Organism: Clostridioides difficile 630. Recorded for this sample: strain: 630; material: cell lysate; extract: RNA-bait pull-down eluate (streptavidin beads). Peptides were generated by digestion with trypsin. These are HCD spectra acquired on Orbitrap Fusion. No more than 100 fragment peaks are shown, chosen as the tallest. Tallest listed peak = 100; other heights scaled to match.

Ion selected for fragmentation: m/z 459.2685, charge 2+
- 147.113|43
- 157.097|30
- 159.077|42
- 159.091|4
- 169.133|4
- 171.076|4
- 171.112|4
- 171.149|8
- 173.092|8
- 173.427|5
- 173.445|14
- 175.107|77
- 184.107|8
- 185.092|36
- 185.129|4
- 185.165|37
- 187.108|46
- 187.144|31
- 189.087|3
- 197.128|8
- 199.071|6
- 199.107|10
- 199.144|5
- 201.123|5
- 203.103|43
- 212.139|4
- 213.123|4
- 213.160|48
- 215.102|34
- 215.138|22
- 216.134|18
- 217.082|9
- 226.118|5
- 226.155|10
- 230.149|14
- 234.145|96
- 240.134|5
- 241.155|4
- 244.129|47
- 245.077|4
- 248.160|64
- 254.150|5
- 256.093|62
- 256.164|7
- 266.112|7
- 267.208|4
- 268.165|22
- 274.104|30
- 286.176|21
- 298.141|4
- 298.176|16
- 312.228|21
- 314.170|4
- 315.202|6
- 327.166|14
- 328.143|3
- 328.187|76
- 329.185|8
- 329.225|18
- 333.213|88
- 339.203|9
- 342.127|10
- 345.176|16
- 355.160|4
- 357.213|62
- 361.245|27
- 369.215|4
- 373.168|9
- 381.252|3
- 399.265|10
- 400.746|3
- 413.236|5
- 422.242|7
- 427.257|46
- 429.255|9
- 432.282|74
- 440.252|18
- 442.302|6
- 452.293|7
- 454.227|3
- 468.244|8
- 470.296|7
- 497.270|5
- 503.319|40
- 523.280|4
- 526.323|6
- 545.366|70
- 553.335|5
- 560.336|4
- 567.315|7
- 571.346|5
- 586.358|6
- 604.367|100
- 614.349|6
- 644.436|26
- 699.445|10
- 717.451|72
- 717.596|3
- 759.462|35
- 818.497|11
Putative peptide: GTDVLVVSK [very high, 99%]
Mods: none
Chemical formula: C40H72N10O14
Calculated mass: 916.5229 Da
Matched intensity: 40%
Bond coverage: 7 of 8
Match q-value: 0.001
From protein: DNA gyrase subunit A (gyrA, Q18C90)
Location: 705-713
Species: Clostridioides difficile
Stretches of unproven order: G1-T2
Peak identities: 147.113 = y1 | 159.077 = b2 | 216.134 = y2-H2O | 234.145 = y2 | 256.093 = b3-H2O | 268.165 = internal VVS-H2O | 274.104 = b3 | 286.176 = internal VVS | 312.228 = internal VLV | 315.202 = y3-H2O | 328.187 = internal DVL | 333.213 = y3 | 345.176 = a4 | 355.160 = b4-H2O | 373.168 = b4 | 422.242 = y8-NH3(2+) | 427.257 = internal DVLV | 432.282 = y4 | 468.244 = b5-H2O | 545.366 = y5 | 567.315 = b6-H2O | 644.436 = y6 | 759.462 = y7